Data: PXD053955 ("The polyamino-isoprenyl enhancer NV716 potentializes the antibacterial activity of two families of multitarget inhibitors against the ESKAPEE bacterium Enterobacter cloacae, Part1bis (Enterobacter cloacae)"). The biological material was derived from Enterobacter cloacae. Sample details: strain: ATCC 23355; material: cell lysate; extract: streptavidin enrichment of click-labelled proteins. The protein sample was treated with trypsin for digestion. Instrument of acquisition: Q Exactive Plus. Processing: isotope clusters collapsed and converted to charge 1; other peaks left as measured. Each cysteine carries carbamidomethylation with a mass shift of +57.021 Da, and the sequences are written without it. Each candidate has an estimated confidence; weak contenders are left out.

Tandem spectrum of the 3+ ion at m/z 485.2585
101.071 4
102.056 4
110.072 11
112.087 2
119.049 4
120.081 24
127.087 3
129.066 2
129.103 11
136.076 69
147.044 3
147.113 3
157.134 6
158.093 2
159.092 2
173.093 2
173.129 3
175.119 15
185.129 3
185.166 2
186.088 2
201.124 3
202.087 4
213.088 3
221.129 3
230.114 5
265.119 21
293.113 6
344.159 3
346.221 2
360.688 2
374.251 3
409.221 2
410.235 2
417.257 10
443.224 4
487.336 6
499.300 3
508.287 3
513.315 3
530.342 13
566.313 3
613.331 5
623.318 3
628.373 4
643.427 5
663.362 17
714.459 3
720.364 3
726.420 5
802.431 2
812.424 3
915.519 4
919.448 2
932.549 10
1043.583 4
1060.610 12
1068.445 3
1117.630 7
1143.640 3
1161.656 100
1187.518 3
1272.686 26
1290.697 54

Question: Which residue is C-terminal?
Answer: Arginine, written R.

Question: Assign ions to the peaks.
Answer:
y1 +R: 175.119
y4 +PFF: 566.313
y5 +P: 663.362
y6++ +R: 410.235
y7 +L: 932.549
y8 +Q: 1060.610
y9 +T: 1161.656
y10 +E: 1290.697
b2 +YE: 293.113
y1-NH3: 158.093
y6-NH3: 802.431
y7-NH3: 915.519
y8-NH3: 1043.583
y9-H2O: 1143.640
y10-H2O: 1272.686
a2: 265.119
TQ internal: 230.114
TQLR internal: 499.300
immonium Q: 101.071
immonium E: 102.056
immonium R-NH3: 112.087
immonium F: 120.081
immonium Y: 136.076

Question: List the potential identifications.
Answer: YETQLRPPFFR [99%]

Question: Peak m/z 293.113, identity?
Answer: m/z 293.113 is due to b2, that is, the first 2 residues (YE), charge 1+.

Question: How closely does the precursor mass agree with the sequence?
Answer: That is an error of +1.6 ppm, since the calculated m/z is 485.2577.

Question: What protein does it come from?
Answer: ornithine decarboxylase (speF, A0A7H8UJ80), residues 103 to 113; it is shared, with other genes numbering 4.

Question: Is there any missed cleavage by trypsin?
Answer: No, none.